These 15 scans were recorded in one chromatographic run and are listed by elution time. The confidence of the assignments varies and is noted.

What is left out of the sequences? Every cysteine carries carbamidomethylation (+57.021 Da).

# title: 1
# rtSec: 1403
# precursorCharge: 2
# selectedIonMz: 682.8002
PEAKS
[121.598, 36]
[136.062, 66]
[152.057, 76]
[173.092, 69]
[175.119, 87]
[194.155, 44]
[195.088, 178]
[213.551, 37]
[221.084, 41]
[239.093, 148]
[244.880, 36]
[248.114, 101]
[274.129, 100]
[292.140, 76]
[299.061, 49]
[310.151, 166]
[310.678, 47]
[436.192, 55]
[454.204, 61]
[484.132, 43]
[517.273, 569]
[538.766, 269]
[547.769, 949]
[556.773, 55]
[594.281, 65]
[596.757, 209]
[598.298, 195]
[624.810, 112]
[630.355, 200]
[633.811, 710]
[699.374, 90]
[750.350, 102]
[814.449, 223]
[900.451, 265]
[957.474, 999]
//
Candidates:
  ATHGSNS(ph)LPSSAR (prob. 90%)
  ATHGS(ph)NSLPSSAR (prob. 5%)
Too few site-determining ions to place the modification firmly.
Calculated monoisotopic mass: 1363.5882 Da
Intensity explained: 76%
Species: Homo sapiens
Order not shown by the fragments: A1-T2, G4-S5, N6-S7, P9-A12
Ion assignments for the leading candidate: 957.47 (y10-H3PO4+); 547.77 (y11-H3PO4++); 633.81 (precursor-H3PO4++); 517.27 (y5+); 900.45 (y9-H3PO4+); 596.76 (y11++); 630.36 (y6+); 598.30 (y12-H3PO4++); 195.09 (HG internal); 310.15 (b3+); 750.35 (b8-H3PO4+); 699.37 (y7-H3PO4+); 175.12 (y1+); 292.14 (b3-H2O+); 173.09 (b2+); 454.20 (b5+); 436.19 (b5-H2O+)

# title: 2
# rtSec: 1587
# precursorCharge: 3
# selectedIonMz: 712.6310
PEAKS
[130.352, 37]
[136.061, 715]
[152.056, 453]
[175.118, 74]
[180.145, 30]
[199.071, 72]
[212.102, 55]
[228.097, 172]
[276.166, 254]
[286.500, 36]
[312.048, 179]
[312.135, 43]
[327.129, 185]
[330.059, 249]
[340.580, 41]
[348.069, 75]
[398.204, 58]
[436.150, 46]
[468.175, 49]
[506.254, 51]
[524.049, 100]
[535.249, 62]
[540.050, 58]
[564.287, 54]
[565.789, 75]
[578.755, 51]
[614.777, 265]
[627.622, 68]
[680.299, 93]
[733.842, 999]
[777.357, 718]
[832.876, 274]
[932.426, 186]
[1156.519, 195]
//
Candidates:
  SAS(ph)EQSPNVSHSAHMTETR (prob. 55%)
  S(ph)ASEQSPNVSHSAHMTETR (prob. 40%)
Too few site-determining ions to place the modification firmly.
Species: Homo sapiens
Ion assignments for the leading candidate: 733.84 (y13++); 777.36 (y14++); 832.88 (y15-NH3++); 276.17 (y2+); 1156.52 (y10+); 932.43 (y8+); 228.10 (b3-H3PO4+); 175.12 (y1+); 535.25 (y9++); 398.20 (SPNV internal); 212.10 (PN internal); 578.76 (y10++); 506.25 (y4+)

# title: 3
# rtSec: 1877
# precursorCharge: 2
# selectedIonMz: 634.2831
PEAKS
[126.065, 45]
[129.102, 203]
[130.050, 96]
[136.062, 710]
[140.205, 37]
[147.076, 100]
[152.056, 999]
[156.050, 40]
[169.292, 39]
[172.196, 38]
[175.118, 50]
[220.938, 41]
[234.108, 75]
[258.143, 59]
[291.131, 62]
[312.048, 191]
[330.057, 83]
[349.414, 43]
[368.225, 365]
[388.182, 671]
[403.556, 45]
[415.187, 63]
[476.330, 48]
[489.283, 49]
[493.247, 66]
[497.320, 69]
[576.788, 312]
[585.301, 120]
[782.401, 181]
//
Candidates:
  KS(ph)GIPTSEPGSQ (prob. 60%)
  KSGIPTS(ph)EPGSQ (prob. 20%)
  KSGIPT(ph)SEPGSQ (prob. 5%)
Too few site-determining ions to place the modification firmly.
Species: Homo sapiens
Ion assignments for the leading candidate: 388.18 (y4+); 368.23 (b4-H3PO4+); 782.40 (b8-H3PO4+); 585.30 (precursor-H3PO4++); 147.08 (y1+); 130.05 (y1-NH3+); 234.11 (y2+); 291.13 (y3+)

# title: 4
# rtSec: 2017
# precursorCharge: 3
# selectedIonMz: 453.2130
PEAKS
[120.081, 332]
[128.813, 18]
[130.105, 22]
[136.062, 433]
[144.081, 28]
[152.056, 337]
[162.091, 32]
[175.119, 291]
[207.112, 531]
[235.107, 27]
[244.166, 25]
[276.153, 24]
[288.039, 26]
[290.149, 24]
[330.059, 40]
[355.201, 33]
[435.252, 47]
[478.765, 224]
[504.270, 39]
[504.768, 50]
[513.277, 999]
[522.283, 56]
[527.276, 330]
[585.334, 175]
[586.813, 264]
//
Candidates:
  SFS(ph)SQRPVVDR (prob. 95%)
Calculated monoisotopic mass: 1356.6187 Da
Intensity explained: 66%
Species: Homo sapiens
Order not shown by the fragments: S1-F2, Q5-R6, P7-V9
Ion assignments: 513.28 (y9-H3PO4++); 207.11 (a2+); 120.08 (immonium F); 175.12 (y1+); 586.81 (y10-H3PO4++); 478.77 (y8++); 585.33 (y5+); 435.25 (y7++); 235.11 (b2+); 290.15 (y2+)

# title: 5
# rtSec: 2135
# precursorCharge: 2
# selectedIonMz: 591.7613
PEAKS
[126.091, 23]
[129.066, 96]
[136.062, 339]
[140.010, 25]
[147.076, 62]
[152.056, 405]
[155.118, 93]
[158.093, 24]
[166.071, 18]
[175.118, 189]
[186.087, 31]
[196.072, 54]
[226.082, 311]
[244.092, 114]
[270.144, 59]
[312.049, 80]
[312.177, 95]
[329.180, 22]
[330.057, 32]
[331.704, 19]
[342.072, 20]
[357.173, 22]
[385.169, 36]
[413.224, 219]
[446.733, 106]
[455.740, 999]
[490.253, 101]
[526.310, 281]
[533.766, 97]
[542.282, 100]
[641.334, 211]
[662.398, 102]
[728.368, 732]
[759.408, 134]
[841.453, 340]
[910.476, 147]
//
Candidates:
  SSS(ph)LSDLTHR (prob. 95%)
Calculated monoisotopic mass: 1181.5078 Da
Intensity explained: 60%
Species: Homo sapiens
Order not shown by the fragments: S1-S3
Ion assignments: 455.74 (y8-H3PO4++); 728.37 (y6+); 841.45 (y7+); 526.31 (y4+); 413.22 (y3+); 641.33 (y5+); 175.12 (y1+); 910.48 (y8-H3PO4+); 244.09 (b3-H3PO4+); 312.18 (y2+); 147.08 (a2+); 158.09 (y1-NH3+); 357.17 (b4-H3PO4+); 342.07 (b3+)

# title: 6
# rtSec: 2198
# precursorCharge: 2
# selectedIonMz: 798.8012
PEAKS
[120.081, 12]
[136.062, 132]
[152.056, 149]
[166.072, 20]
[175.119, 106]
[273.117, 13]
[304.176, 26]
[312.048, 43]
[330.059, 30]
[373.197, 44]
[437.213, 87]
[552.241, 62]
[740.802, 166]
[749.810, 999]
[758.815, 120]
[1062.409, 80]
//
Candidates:
  RFS(ph)SGGEEDDFDR (prob. 75%)
  RFSS(ph)GGEEDDFDR (prob. 15%)
Too few site-determining ions to place the modification firmly.
Species: Homo sapiens
Ion assignments for the leading candidate: 749.81 (precursor-H3PO4++); 175.12 (y1+); 437.21 (y3+); 1062.41 (b10-H3PO4+); 552.24 (y4+); 373.20 (b3-H3PO4+); 304.18 (b2+); 273.12 (y2-NH3+); 120.08 (immonium F)

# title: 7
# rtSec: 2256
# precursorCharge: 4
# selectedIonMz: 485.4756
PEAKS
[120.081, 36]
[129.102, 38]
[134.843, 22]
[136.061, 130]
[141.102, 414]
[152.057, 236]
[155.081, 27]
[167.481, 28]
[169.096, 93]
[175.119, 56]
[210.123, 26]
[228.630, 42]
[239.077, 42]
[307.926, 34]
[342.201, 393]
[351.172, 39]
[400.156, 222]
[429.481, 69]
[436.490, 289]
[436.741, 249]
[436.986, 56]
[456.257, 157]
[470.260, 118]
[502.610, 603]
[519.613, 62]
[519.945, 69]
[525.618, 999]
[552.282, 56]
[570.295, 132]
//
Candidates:
  S(ph)VS(ph)PLRPETEARPPSR (prob. 90%)
Calculated monoisotopic mass: 1937.8762 Da
Intensity explained: 35%
Species: Homo sapiens
Order not shown by the fragments: S1-S3, L5-R6, P7-E10, A11-R12, P13-S15
Ion assignments: 502.61 (y13+++); 342.20 (y6++); 456.26 (y4+); 570.30 (y10++); 470.26 (y12+++); 169.10 (b2-H3PO4+); 175.12 (y1+); 228.63 (y4++); 239.08 (a2+)

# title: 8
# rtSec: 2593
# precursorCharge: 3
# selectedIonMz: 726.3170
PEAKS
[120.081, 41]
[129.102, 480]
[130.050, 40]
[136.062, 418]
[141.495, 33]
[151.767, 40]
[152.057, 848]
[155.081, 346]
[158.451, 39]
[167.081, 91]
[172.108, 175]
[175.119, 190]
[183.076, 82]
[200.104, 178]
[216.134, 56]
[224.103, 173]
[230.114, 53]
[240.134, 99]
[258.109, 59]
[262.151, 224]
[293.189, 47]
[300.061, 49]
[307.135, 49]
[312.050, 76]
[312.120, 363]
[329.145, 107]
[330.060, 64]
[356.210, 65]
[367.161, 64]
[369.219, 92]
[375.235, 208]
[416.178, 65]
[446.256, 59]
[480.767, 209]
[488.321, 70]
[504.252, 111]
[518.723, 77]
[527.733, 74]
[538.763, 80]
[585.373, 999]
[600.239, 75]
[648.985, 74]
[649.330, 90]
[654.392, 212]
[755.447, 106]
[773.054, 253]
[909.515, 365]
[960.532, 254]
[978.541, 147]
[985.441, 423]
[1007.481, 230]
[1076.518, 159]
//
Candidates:
  QAEMGTQEKS(ph)PGTS(ph)PLLSR (prob. 95%)
Calculated monoisotopic mass: 2175.9273 Da
Intensity explained: 55%
Species: Homo sapiens
Order not shown by the fragments: Q1-A2, M4-S10, P11-S14
Ion assignments: 585.37 (y5+); 985.44 (b9-H2O+); 909.52 (y9-H3PO4+); 312.12 (b3-NH3+); 155.08 (PG internal); 1007.48 (y9+); 262.15 (y2+); 654.39 (y6-H3PO4+); 375.24 (y3+); 175.12 (y1+); 200.10 (b2+); 172.11 (a2+); 1076.52 (y10-H3PO4+); 504.25 (y9++); 329.15 (b3+); 755.45 (y7-H3PO4+); 183.08 (b2-NH3+); 538.76 (y10-H3PO4++); 600.24 (b6-H2O+); 488.32 (y4+); 416.18 (GTQE internal); 258.11 (QE internal); 230.11 (TQ internal); 293.19 (y5++)

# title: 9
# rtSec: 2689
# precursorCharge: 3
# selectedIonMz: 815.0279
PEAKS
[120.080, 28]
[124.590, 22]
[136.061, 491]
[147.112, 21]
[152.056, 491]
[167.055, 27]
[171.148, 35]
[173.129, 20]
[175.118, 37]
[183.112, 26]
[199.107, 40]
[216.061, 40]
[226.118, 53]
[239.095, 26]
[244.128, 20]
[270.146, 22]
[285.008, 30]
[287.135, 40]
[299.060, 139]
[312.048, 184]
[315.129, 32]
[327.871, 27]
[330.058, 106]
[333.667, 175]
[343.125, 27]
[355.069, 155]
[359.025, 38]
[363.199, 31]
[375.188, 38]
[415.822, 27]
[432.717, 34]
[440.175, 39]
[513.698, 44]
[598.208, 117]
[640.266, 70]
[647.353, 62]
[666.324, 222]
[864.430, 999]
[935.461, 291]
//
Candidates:
  SADS(ph)PPGCSGQALSLAPTPAEHGR (prob. 70%)
  S(ph)ADSPPGCSGQALSLAPTPAEHGR (prob. 10%)
  SADSPPGCS(ph)GQALSLAPTPAEHGR (prob. 5%)
Too few site-determining ions to place the modification firmly.
Species: Homo sapiens
Ion assignments for the leading candidate: 864.43 (y8+); 935.46 (y9+); 666.32 (y6+); 333.67 (y6++); 199.11 (PT internal); 440.18 (b5-H3PO4+); 375.19 (y7-H2O++); 175.12 (y1+); 432.72 (y8++); 343.13 (b4-H3PO4+)

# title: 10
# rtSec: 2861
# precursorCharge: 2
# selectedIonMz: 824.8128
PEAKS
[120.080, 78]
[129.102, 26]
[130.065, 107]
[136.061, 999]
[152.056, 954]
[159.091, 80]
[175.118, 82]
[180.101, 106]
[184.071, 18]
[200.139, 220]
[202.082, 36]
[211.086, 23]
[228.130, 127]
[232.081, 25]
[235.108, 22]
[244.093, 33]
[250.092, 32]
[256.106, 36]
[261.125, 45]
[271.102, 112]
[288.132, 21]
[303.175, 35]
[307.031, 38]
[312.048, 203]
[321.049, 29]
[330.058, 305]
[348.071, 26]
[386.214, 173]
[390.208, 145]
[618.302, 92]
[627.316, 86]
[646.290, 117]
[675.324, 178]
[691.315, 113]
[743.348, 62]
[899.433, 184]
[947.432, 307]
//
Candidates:
  SNS(ph)WM(ox)GSQGPMSQR (prob. 85%)
  S(ph)NSWM(ox)GSQGPMSQR (prob. 15%)
Too few site-determining ions to place the modification firmly.
Calculated monoisotopic mass: 1647.6171 Da
Intensity explained: 21%
Order not shown by the fragments: S1-N2, S3-M5, G6-Q8, P10-M11
Ion assignments for the leading candidate: 947.43 (y9+); 675.32 (y6+); 390.21 (y3+); 271.10 (b3-H3PO4+); 618.30 (y5+); 175.12 (y1+); 159.09 (immonium W); 202.08 (b2+); 303.18 (y2+); 184.07 (b2-H2O+)

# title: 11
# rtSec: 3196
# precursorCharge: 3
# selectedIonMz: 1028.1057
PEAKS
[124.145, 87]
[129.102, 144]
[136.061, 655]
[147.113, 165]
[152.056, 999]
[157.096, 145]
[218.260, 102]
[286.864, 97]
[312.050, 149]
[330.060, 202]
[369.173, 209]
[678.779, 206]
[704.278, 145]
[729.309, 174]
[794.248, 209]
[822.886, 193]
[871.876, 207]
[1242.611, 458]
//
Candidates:
  NKDSGSDTAS(ph)AIIPSTTPSVDSDDES(ph)VVK (prob. 10%)
  NKDSGSDTAS(ph)AIIPSTTPSVDS(ph)DDESVVK (prob. 10%)
  NKDSGSDT(ph)ASAIIPSTTPSVDSDDES(ph)VVK (prob. 5%)
  NKDSGSDTAS(ph)AIIPSTTPS(ph)VDSDDESVVK (prob. 5%)
Too few site-determining ions to place the modification firmly.
Ion assignments for the leading candidate: 1242.61 (b13-H3PO4+); 871.88 (y16++); 678.78 (y12++); 822.89 (y16-H3PO4++); 729.31 (y13++); 147.11 (y1+); 704.28 (b7+); 129.10 (y1-H2O+)

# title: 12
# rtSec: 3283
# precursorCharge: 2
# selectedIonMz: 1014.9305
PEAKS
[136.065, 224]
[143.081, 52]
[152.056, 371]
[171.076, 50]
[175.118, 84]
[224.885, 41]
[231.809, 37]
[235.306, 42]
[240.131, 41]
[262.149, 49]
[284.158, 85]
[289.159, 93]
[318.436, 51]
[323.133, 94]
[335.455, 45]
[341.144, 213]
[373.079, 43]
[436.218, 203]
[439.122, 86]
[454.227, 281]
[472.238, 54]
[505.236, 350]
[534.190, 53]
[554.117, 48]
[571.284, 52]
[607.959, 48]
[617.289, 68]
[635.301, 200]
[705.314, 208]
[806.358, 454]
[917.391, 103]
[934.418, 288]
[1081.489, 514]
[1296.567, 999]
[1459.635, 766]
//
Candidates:
  S(ph)TSTLYSQFQTAESENR (prob. 45%)
  ST(ph)STLYSQFQTAESENR (prob. 35%)
  STS(ph)TLYSQFQTAESENR (prob. 10%)
  STST(ph)LYSQFQTAESENR (prob. 5%)
Too few site-determining ions to place the modification firmly.
Species: Homo sapiens
Ion assignments for the leading candidate: 1296.57 (y11+); 1459.64 (y12+); 1081.49 (y9+); 806.36 (y7+); 505.24 (y4+); 934.42 (y8+); 705.31 (y6+); 635.30 (b6-H3PO4+); 917.39 (y8-NH3+); 289.16 (y2+); 439.12 (b4-H2O+); 175.12 (y1+); 472.24 (b5-H3PO4+); 171.08 (b2-H3PO4+)

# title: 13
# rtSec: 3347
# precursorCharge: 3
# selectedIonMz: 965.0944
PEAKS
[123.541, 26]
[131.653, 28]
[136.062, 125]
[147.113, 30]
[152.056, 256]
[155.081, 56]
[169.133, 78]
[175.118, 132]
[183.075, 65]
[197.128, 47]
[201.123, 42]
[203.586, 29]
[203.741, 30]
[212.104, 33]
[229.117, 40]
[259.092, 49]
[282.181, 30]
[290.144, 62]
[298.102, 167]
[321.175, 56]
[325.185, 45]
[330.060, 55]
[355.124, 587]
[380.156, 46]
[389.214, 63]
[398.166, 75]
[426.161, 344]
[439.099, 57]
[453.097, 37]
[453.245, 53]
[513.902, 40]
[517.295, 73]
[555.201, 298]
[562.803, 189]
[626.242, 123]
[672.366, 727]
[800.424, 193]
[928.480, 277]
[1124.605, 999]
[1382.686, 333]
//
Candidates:
  (ac)-S(ph)ADGAEADGSTQVTVEEPVQQPSVVDR (prob. 99%)
Calculated monoisotopic mass: 2892.2662 Da
Intensity explained: 83%
Species: Homo sapiens
Order not shown by the fragments: S1-G4, A5-V15, P18-V19, P22-V24
Ion assignments: 1124.61 (y10+); 672.37 (y6+); 355.12 (b4-H3PO4+); 426.16 (b5-H3PO4+); 1382.69 (y12+); 555.20 (b6-H3PO4+); 928.48 (y8+); 800.42 (y7+); 562.80 (y10++); 298.10 (b3-H3PO4+); 175.12 (y1+); 626.24 (b7-H3PO4+); 169.13 (PV-CO internal); 183.08 (b2-H3PO4+); 389.21 (y3+); 290.14 (y2+); 453.25 (PVQQ internal); 259.09 (EE internal); 197.13 (PV internal); 325.19 (PVQ internal); 201.12 (VT internal); 229.12 (VE internal); 453.10 (b4+)

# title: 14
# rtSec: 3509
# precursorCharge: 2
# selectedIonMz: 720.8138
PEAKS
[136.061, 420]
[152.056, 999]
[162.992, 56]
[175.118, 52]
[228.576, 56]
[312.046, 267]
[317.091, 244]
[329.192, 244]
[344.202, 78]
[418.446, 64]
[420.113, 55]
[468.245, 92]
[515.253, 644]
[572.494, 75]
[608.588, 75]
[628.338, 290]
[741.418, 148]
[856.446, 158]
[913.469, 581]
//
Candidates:
  CS(ph)SLGDLLGEGPR (prob. 60%)
  CSS(ph)LGDLLGEGPR (prob. 35%)
Too few site-determining ions to place the modification firmly.
Species: Homo sapiens
Ion assignments for the leading candidate: 515.25 (y5+); 913.47 (y9+); 628.34 (y6+); 317.09 (b3-H3PO4+); 329.19 (y3+); 856.45 (y8+); 741.42 (y7+); 175.12 (y1+)

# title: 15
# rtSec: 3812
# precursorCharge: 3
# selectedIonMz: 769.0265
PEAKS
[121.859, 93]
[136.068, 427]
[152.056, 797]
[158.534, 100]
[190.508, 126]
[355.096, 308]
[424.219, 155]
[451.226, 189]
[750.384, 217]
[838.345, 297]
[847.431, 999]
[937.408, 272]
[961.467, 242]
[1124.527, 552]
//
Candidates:
  SRENLS(ph)AVMLYNPGLEFER (prob. 45%)
  S(ph)RENLSAVMLYNPGLEFER (prob. 45%)
Too few site-determining ions to place the modification firmly.
Species: Homo sapiens
Ion assignments for the leading candidate: 847.43 (y7+); 1124.53 (y9+); 838.35 (b7+); 937.41 (b8+); 961.47 (y8+); 750.38 (y6+); 451.23 (y3+); 424.22 (y7++)

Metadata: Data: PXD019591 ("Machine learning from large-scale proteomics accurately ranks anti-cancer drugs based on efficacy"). The sample material stems from Homo sapiens. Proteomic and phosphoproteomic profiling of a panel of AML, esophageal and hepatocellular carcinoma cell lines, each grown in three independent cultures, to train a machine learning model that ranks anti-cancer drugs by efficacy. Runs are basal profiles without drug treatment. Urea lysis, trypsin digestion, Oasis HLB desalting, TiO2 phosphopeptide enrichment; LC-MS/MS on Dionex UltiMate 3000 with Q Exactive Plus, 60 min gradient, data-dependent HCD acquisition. Conditions of this sample: material: cancer cell line. Protease used: trypsin. The spectra were recorded on Q Exactive Plus.